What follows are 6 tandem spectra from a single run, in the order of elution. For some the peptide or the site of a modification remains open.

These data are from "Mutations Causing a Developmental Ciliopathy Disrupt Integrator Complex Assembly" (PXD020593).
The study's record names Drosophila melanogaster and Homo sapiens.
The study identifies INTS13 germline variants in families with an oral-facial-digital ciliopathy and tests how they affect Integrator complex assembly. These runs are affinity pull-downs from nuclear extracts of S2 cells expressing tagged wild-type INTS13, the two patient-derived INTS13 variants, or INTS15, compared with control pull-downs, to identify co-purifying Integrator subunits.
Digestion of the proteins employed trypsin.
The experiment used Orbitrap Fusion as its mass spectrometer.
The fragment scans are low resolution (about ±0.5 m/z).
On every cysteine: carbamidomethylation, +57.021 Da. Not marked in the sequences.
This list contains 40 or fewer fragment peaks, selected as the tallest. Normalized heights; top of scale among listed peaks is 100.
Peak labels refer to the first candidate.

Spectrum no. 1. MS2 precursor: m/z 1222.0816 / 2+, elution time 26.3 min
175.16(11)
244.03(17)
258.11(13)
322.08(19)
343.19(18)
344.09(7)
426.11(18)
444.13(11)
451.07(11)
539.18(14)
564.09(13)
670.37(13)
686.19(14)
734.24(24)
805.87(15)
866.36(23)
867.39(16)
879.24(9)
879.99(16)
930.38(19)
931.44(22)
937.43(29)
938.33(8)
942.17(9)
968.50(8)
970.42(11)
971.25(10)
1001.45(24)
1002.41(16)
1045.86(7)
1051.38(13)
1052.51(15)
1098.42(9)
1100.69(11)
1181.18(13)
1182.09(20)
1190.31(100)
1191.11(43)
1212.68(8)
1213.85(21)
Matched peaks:
175.16: y1
322.08: y2
451.07: y3
564.09: y4
734.24: y6
930.38: y8
1001.45: y9
879.24: y15^2+
1051.38: y18^2+
1100.69: y19^2+
244.03: b2
343.19: b3
444.13: b4
686.19: b6
970.42: b8
1098.42: b9
426.11: b4-H2O
539.18: b5-H2O
805.87: y14^2+ or b14^2+
1002.41: y9 isotope
Ranking:
1) NEVTLEFHQNDDAPVGLLEM(+15.99)R (prob. 0.99)
Formula: C104H163N29O37S | Intensity explained: 43%

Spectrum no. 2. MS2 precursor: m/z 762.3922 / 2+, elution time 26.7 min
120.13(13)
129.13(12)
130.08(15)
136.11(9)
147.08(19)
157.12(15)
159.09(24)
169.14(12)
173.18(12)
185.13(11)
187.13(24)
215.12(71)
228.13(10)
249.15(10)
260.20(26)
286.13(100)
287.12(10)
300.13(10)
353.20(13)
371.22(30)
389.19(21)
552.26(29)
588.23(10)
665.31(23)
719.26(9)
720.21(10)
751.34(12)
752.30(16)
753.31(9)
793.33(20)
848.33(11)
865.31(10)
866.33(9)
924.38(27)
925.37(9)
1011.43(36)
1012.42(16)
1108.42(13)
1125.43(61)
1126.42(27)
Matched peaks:
147.08: y1
260.20: y2
389.19: y3
552.26: y4
665.31: y5
793.33: y6
924.38: y7
1011.43: y8
1125.43: y9
215.12: b2
286.13: b3
129.13: y1-H2O
130.08: y1-NH3
187.13: a2
371.22: a4 or y3-H2O
136.11: immonium Y
925.37: y7 isotope
1012.42: y8 isotope
1126.42: y9 isotope
Ranking:
1) VDALNSMQLYEIK (prob. 0.99)
Formula: C67H110N16O22S | Intensity explained: 70%

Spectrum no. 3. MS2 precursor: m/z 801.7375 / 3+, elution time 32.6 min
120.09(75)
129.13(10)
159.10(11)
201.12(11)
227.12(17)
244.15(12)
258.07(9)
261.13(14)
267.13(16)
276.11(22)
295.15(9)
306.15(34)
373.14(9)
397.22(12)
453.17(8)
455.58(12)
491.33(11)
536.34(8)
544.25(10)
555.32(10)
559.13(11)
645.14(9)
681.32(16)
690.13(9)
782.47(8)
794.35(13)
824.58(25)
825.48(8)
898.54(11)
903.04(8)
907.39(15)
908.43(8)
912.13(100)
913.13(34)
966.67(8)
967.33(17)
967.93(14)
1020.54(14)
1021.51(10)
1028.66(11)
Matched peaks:
397.22: y3
544.25: y4
681.32: y5
794.35: y6
907.39: y7
1020.54: y8
912.13: y15^2+
159.10: b2
306.15: b3
453.17: b4
129.13: y1-H2O
903.04: y15-H2O^2+
120.09: immonium F
908.43: y7 isotope
1021.51: y8 isotope
Ranking:
1) SAFFQPCDGEMIILLHFHLK (prob. 0.99)
Formula: C112H167N27O28S2 | Intensity explained: 52%

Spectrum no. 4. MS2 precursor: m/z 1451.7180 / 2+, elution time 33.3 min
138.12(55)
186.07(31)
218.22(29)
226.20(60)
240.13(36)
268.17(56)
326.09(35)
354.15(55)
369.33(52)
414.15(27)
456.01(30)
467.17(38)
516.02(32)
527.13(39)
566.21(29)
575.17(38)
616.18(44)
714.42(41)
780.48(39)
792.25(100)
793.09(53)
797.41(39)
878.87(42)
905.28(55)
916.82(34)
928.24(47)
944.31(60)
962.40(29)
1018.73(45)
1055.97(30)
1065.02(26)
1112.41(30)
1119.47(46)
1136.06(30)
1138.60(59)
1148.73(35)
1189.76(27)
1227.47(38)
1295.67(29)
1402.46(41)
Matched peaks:
792.25: y6
905.28: y7
1119.47: y9
1402.46: y12
414.15: b4
527.13: b5
797.41: b8
928.24: b9
1138.60: b11
268.17: b3-H2O
566.21: b6-H2O
793.09: y6 isotope
Ranking:
1) ATLQIGNVMPLSQM(+15.99)PEGTIICNLEEK (prob. 0.70)
2) ATLQIGNVM(+15.99)PLSQMPEGTIICNLEEK (prob. 0.20)
These differ only in where the modification sits.

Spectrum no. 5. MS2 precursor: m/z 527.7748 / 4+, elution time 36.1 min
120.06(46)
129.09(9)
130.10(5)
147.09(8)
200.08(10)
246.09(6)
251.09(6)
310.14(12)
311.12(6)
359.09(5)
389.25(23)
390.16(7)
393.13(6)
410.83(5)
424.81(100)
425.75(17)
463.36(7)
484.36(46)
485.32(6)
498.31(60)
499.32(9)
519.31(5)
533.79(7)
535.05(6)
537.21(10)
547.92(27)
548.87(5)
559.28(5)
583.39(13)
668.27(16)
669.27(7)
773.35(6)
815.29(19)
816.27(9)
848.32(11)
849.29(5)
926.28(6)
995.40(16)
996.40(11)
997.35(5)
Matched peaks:
147.09: y1
310.14: y2
537.21: y4
668.27: y5
815.29: y6
251.09: b2
200.08: b3^2+
848.32: b7
424.81: b7^2+
995.40: b8
498.31: b8^2+
547.92: b9^2+
583.39: b10^2+
129.09: y1-H2O
519.31: y4-H2O
926.28: y7-NH3
389.25: b6^2+ or b10^3+
120.06: immonium F
669.27: y5 isotope
816.27: y6 isotope
849.29: b7 isotope
996.40: b8 isotope
Ranking:
1) HIFHLEAFVAQFMNIYK (prob. 0.99)
Formula: C102H146N24O23S | Intensity explained: 73%

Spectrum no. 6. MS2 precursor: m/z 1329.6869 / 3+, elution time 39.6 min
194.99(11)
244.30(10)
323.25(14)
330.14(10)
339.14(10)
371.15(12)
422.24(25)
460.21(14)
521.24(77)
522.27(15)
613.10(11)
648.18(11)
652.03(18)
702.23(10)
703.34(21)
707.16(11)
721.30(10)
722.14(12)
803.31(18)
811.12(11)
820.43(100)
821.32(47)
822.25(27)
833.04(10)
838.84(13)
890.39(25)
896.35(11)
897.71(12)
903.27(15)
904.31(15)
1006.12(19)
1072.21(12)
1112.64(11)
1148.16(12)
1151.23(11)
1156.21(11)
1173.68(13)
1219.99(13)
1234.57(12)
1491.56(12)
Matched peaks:
702.23: y6
803.31: y7
890.39: y8
1491.56: y14
721.30: b7
820.43: b8
703.34: b7-H2O
821.32: b8 isotope
Ranking:
1) SVLPPQVVPPPPPFEEDLDETLVGDTTLNSTLNNTLK (prob. 0.60)